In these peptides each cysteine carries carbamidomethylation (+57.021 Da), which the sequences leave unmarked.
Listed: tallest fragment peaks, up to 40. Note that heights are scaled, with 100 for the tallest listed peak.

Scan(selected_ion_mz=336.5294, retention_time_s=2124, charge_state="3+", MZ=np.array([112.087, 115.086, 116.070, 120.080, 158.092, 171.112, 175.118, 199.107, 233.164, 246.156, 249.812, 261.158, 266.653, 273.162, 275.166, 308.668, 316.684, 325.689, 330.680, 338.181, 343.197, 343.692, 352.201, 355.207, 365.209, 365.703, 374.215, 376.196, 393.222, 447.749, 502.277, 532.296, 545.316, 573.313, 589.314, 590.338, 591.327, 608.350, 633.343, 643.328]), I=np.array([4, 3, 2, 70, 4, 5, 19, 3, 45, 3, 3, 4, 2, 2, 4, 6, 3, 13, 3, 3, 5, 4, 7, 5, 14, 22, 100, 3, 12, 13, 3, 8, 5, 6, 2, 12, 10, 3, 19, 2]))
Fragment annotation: y6++ = 374.215 | immonium F = 120.080 | a2 = 233.164 | y6-NH3++ = 365.703 | y5-NH3 = 633.343 | y1 = 175.118 | y6-H2O++ = 365.209 | y5++ = 325.689 | y7++ = 447.749 | y3 = 393.222 | y4-NH3 = 532.296 | internal PTRFA = 573.313 | internal PT-CO = 171.112 | internal PTR = 355.207 | y4++ = 275.166 | y1-NH3 = 158.092 | b2 = 261.158 | immonium R-NH3 = 112.087 | y6+++ = 249.812 | y5-H2O++ = 316.684 | y2 = 246.156 | internal FPTR = 502.277 | internal PT = 199.107 | y3-NH3 = 376.196 | y4-NH3++ = 266.653
Plausible peptides: {"LFPTRFAR": "99%"}
Precursor error: -4.8 ppm | Protein: Nectin-3 (NECTIN3, Q9NQS3) | Observed mass: 1006.566 Da | Order not fixed by the main ion series: none

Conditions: Origin (species): Homo sapiens. The digest was prepared with trypsin. Fragmentation mode: HCD.